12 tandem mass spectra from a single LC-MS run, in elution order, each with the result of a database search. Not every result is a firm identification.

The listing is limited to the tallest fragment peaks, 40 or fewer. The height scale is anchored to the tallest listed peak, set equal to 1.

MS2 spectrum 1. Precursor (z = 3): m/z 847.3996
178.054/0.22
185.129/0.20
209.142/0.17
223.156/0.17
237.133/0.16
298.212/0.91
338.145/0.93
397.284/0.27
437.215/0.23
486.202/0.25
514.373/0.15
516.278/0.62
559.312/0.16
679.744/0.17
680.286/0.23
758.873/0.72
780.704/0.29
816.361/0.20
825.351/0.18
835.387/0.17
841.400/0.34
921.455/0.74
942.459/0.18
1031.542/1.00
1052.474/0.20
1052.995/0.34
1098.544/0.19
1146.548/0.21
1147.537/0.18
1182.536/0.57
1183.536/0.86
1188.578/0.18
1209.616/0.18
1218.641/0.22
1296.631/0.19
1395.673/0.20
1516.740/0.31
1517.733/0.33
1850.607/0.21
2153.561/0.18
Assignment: EAHVTC[Carbamidomethyl]PIDPMAADPDKQTTVSR picked at isotope +1 (confidence 0.60)
Observed mass: 2539.177 Da (M+1 peak)
Labelled peaks:
- y9, 1031.54
- y9++, 516.28
- y14, 1516.74
- y14++, 758.87
- y17++, 921.46
- b3, 338.15
- b4, 437.22
- b6-H2O, 680.29
- p-NH3+++, 841.40
- internal-C[Carbamidomethyl]PID, 486.20
- y14 iso1, 1517.73

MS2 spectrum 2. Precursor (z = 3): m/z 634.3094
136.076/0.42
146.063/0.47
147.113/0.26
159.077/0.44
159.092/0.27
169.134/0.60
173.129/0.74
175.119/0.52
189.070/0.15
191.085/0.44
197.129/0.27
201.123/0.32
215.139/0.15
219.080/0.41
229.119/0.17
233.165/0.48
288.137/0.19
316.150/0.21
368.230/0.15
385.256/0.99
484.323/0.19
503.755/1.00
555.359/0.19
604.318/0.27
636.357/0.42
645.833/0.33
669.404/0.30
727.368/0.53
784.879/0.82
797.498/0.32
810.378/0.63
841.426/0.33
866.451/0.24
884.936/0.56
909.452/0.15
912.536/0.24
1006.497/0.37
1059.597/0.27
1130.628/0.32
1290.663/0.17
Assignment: MSIDYC[Carbamidomethyl]AFDKNAVPLR picked at isotope +1 (confidence 0.99)
Mods: carbamidomethylation on C6; Formula: C83H130N22O25S2; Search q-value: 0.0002; Protein match: Ubiquitin-like modifier-activating enzyme ATG7 (NEMVEDRAFT_v1g30771, A7RFZ1); Observed mass: 1899.906 Da (M+1 peak)
Labelled peaks:
- y1, 175.12
- y3, 385.26
- y4, 484.32
- y5, 555.36
- y6, 669.40
- y7, 797.50
- y9, 1059.60
- y10, 1130.63
- y11, 1290.66
- y11++, 645.83
- y12++, 727.37
- y13++, 784.88
- y14++, 841.43
- y15++, 884.94
- b2, 219.08
- y3-NH3, 368.23
- a2, 191.09
- internal-VP-CO, 169.13
- internal-SI-CO, 173.13
- internal-VP, 197.13
- internal-SI, 201.12
- internal-ID, 229.12
- internal-SID, 316.15
- Imm-Y, 136.08

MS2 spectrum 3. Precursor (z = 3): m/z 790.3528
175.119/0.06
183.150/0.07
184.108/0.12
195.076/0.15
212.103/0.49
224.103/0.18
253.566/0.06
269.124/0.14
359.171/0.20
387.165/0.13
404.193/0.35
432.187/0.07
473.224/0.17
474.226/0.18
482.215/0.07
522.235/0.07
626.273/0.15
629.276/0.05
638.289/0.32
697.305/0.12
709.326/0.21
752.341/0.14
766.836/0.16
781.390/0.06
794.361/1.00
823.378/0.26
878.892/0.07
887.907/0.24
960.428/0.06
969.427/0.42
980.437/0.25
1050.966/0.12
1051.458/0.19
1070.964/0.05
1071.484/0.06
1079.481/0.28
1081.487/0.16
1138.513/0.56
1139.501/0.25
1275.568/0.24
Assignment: [Carbamidomethyl]-GPGYYELDAAHGTWPASGFC[Carbamidomethyl]R (confidence 0.60)
Observed mass: 2368.037 Da
Labelled peaks:
- y1, 175.12
- y3, 482.22
- y5, 626.27
- y6, 697.31
- y7, 794.36
- y8, 980.44
- y9, 1081.49
- y10, 1138.51
- y11, 1275.57
- y11++, 638.29
- y13++, 709.33
- y14++, 766.84
- y15++, 823.38
- y16++, 887.91
- y17++, 969.43
- y18++, 1050.97
- y19++, 1079.48
- y20+++, 752.34
- b2, 212.10
- b3, 269.12
- b4, 432.19
- y11-H2O++, 629.28
- y16-H2O++, 878.89
- y17-H2O++, 960.43
- y19-NH3++, 1070.96
- a2, 184.11
- a4, 404.19

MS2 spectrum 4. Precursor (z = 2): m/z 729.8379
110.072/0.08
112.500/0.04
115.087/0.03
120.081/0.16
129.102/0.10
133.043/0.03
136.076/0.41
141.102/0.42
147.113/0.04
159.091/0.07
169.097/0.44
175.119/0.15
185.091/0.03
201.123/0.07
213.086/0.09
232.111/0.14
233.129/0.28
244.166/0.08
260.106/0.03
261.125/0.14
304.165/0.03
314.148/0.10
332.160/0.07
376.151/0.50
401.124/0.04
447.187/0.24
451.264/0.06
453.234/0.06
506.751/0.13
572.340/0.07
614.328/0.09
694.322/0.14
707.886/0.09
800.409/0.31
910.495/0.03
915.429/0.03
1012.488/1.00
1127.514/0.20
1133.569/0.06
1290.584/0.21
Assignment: APYDPDWYYIR (confidence 0.99)
Mods: none; Formula: C71H91N15O19; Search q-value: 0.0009; Protein match: 40S ribosomal protein S19 (NEMVEDRAFT_v1g172396, A7SN77); Observed mass: 1457.661 Da
Labelled peaks:
- y1, 175.12
- y3, 451.26
- y4, 614.33
- y5, 800.41
- y6, 915.43
- y7, 1012.49
- y7++, 506.75
- y8, 1127.51
- y9, 1290.58
- y10++, 694.32
- b2, 169.10
- b3, 332.16
- b4, 447.19
- b3-H2O, 314.15
- a2, 141.10
- a3, 304.17
- internal-DP-CO, 185.09
- internal-DP, 213.09
- internal-PY-CO, 233.13
- internal-PY, 261.13
- internal-PYD, 376.15
- Imm-Y, 136.08
- Imm-W, 159.09

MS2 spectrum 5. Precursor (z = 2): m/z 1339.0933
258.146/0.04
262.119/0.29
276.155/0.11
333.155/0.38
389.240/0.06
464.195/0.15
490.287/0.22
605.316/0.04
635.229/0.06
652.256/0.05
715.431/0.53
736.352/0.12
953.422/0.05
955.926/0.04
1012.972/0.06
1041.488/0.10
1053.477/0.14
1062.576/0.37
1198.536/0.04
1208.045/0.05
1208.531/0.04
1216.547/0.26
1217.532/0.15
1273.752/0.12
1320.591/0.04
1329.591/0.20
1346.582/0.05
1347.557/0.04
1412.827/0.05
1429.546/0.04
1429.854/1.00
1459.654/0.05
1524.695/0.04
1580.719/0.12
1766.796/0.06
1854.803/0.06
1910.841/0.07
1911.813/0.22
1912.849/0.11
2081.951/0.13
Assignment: NFAMMGLGSGEGGHIYTTDMDTIEK picked at isotope +2 (confidence 0.99)
Mods: none; Formula: C113H175N29O40S3; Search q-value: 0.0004; Protein match: E1 ubiquitin-activating enzyme (NEMVEDRAFT_v1g129964, A7SSG6); Observed mass: 2676.172 Da (M+2 peak)
Labelled peaks:
- y2, 276.16
- y3, 389.24
- y4, 490.29
- y5, 605.32
- y6, 736.35
- y9, 1053.48
- y10, 1216.55
- y14, 1580.72
- y16, 1766.80
- y18, 1910.84
- y18++, 955.93
- b2, 262.12
- b3, 333.16
- b4, 464.20
- b6, 652.26
- b14, 1346.58
- b15, 1459.65
- y2-H2O, 258.15
- y10-H2O, 1198.54
- b6-NH3, 635.23
- p-NH3++, 1329.59

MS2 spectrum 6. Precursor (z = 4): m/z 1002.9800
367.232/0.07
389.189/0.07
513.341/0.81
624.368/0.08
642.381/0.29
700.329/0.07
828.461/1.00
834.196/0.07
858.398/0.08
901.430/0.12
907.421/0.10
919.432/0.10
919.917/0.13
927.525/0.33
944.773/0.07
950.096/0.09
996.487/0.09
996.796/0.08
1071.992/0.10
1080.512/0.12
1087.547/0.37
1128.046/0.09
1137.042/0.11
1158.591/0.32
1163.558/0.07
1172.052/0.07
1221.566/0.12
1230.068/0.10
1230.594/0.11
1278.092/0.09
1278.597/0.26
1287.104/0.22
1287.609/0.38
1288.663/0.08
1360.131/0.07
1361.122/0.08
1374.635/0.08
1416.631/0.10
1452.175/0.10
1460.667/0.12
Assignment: QKHFQGGQWYGVDIN[Deamidated]REDIADNFEAC[Carbamidomethyl]VWEPAVVK picked at isotope +2 (confidence 0.30); QKHFQGGQWYGVDINREDIADNFEAC[Carbamidomethyl]VWEPAVVK picked at isotope +3 (confidence 0.25); QKHFQGGQWYGVDINREDIADN[Deamidated]FEAC[Carbamidomethyl]VWEPAVVK picked at isotope +2 (confidence 0.10); Q[Deamidated]KHFQGGQWYGVDINREDIADNFEAC[Carbamidomethyl]VWEPAVVK picked at isotope +2 (confidence 0.10)
The extra dalton could be deamidation or an isotope peak.
Observed mass: 4007.891 Da (M+2 peak)
Labelled peaks for the first candidate:
- y5, 513.34
- y6, 642.38
- y7, 828.46
- y8, 927.53
- y9, 1087.55
- y10, 1158.59
- b18++, 1080.51
- b19++, 1137.04
- b21++, 1230.07
- b22++, 1287.10
- b22+++, 858.40
- b23+++, 907.42
- b25++, 1460.67
- b31+++, 1221.57
- b33+++, 1287.61
- y6-H2O, 624.37
- b12-NH3++, 700.33
- b18-NH3++, 1071.99
- b19-H2O++, 1128.05
- b20-H2O++, 1163.56
- b22-H2O++, 1278.09
- b22-NH3++, 1278.60
- b24-NH3++, 1416.63
- b25-NH3++, 1452.18
- internal-PAVV, 367.23

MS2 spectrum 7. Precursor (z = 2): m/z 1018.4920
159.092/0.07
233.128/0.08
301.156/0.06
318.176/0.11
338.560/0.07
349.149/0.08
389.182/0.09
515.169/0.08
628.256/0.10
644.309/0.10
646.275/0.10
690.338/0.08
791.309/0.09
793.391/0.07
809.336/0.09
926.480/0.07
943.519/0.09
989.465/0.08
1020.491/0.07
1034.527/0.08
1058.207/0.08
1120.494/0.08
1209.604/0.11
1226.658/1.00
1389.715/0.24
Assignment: GGSDDTLYPWGNELLVNGK picked at isotope +1 (confidence 0.90)
Mods: none; Formula: C90H135N23O31; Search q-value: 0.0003; Protein match: Sulfatase-modifying factor enzyme-like domain-containing protein (NEMVEDRAFT_v1g177136, A7RFE6); Observed mass: 2034.969 Da (M+1 peak)
Labelled peaks:
- y3, 318.18
- y9, 943.52
- y11, 1226.66
- y12, 1389.72
- y18++, 989.47
- b7, 646.28
- b8, 809.34
- y3-NH3, 301.16
- y9-NH3, 926.48
- y11-NH3, 1209.60
- b6-H2O, 515.17
- b7-H2O, 628.26
- b8-H2O, 791.31
- Imm-W, 159.09

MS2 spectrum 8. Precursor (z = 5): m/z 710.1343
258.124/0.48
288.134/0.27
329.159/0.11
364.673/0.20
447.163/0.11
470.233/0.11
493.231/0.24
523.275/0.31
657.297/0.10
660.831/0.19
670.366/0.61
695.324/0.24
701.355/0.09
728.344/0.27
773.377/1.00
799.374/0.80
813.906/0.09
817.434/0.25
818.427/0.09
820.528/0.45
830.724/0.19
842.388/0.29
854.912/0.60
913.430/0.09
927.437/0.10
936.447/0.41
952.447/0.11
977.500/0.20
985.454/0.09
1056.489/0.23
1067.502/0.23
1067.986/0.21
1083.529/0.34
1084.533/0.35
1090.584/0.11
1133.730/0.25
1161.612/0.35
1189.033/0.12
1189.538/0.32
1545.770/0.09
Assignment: C[Carbamidomethyl]SGAAPIAAWAIGGEDFYYPEHVGLAFGDGHGPR picked at isotope +1 (confidence 0.90)
Mods: carbamidomethylation on C1; Formula: C161H225N43O47S; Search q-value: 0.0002; Protein match: DOMON domain-containing protein (NEMVEDRAFT_v1g93717, A7RU62); Observed mass: 3545.635 Da (M+1 peak)
Labelled peaks:
- y5, 523.28
- y7, 695.32
- y8, 842.39
- y9, 913.43
- y11, 1083.53
- y15, 1545.77
- y15++, 773.38
- y16++, 854.91
- y17++, 936.45
- y19++, 1067.50
- y22++, 1189.03
- y23+++, 830.72
- b5, 447.16
- b7, 657.30
- b8, 728.34
- b9, 799.37
- b10, 985.45
- b11, 1056.49
- y17-H2O++, 927.44
- internal-AW, 258.12
- internal-AAW, 329.16
- y11 iso1, 1084.53
- y22++ iso1, 1189.54

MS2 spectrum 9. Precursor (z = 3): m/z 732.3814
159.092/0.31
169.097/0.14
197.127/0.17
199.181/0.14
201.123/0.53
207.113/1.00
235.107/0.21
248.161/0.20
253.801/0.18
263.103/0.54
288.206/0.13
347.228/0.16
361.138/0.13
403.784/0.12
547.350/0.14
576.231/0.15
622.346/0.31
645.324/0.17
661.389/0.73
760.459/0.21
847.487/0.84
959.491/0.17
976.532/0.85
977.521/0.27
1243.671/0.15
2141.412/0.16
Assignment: SFSDLLSNSPAVESVNSIVTK picked at isotope +1 (confidence 0.90)
Mods: none; Formula: C95H156N24O35; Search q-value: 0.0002; Observed mass: 2194.122 Da (M+1 peak)
Labelled peaks:
- y2, 248.16
- y3, 347.23
- y5, 547.35
- y6, 661.39
- y7, 760.46
- y8, 847.49
- y9, 976.53
- y12, 1243.67
- y12++, 622.35
- b2, 235.11
- y9-NH3, 959.49
- b6-H2O, 645.32
- a2, 207.11
- internal-PA, 169.10
- internal-LS, 201.12

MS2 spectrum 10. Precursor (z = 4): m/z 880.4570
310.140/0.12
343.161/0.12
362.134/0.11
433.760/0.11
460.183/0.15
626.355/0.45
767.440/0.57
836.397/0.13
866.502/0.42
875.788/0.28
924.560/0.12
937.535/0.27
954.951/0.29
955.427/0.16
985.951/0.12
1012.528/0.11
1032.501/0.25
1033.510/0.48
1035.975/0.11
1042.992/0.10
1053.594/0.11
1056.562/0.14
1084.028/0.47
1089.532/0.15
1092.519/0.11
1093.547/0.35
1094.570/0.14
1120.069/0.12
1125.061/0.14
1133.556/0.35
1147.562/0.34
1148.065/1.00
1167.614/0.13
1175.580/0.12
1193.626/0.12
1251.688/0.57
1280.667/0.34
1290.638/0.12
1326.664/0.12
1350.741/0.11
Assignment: LRESPIAVATEQANEQHYEVPTEFFLTVLGK picked at isotope +2 (confidence 0.90)
Mods: none; Formula: C159H246N40O50; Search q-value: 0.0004; Protein match: (S)-coclaurine-N-methyltransferase (NEMVEDRAFT_v1g237881, A7RFL5); Observed mass: 3517.799 Da (M+2 peak)
Labelled peaks:
- y8, 924.56
- y9, 1053.59
- y11, 1251.69
- y11++, 626.36
- y12, 1350.74
- y20++, 1175.58
- y22++, 1290.64
- b7, 767.44
- b8, 866.50
- b8++, 433.76
- b9, 937.54
- b11, 1167.61
- b19++, 1084.03
- b20++, 1133.56
- b20-NH3++, 1125.06

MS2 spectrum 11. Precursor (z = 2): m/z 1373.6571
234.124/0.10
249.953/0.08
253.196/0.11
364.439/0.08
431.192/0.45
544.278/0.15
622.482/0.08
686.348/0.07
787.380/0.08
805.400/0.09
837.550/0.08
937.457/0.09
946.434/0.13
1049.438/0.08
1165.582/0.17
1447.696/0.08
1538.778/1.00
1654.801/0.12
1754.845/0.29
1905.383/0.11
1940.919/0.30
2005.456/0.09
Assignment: NFPAFDLWTDPYLVENYGDLEVK picked at isotope +1 (confidence 0.55)
Observed mass: 2745.300 Da (M+1 peak)
Labelled peaks:
- y8, 937.46
- y10, 1165.58
- y13, 1538.78
- y15, 1754.85
- y16, 1940.92
- b7, 805.40
- b7-H2O, 787.38
- a2, 234.12
- internal-PAFD, 431.19
- internal-PAFDL, 544.28

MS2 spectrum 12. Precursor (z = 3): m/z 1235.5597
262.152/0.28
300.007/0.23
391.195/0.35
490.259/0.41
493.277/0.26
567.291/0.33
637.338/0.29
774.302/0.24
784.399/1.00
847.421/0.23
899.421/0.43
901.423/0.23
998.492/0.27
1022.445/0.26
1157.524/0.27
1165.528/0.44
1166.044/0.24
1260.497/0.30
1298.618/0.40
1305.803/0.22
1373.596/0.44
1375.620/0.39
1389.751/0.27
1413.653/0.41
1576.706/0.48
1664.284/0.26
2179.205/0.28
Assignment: FGFPGITC[Carbamidomethyl]C[Carbamidomethyl]GYIPLNN[Deamidated]QWYDNWVDFFVESR picked at isotope +2 (confidence 0.40); FGFPGITC[Carbamidomethyl]C[Carbamidomethyl]GYIPLN[Deamidated]NQWYDNWVDFFVESR picked at isotope +2 (confidence 0.35); FGFPGITC[Carbamidomethyl]C[Carbamidomethyl]GYIPLNNQ[Deamidated]WYDNWVDFFVESR picked at isotope +2 (confidence 0.10)
Protein match: protein-ribulosamine 3-kinase (NEMVEDRAFT_v1g166358, A7S4K9); Observed mass: 3703.657 Da (M+2 peak)
Labelled peaks for the first candidate:
- y2, 262.15
- y3, 391.20
- y4, 490.26
- y5, 637.34
- y6, 784.40
- y7, 899.42
- y8, 998.49
- y10, 1298.62
- y11, 1413.65
- y12, 1576.71
- y18++, 1165.53
- b11, 1260.50
- b12, 1373.60

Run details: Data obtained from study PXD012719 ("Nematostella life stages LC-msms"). The material is from Nematostella vectensis. Eggs dejellied with cysteine; lysis in 8 M urea/ammonium bicarbonate, DTT/iodoacetamide, trypsin digestion, C18 StageTip desalting; nanoUHPLC 180-min gradient on 50 cm PepMap C18, Q Exactive Plus, data-dependent top-15 HCD. Digestion enzyme: trypsin. Spectra were acquired by HCD fragmentation.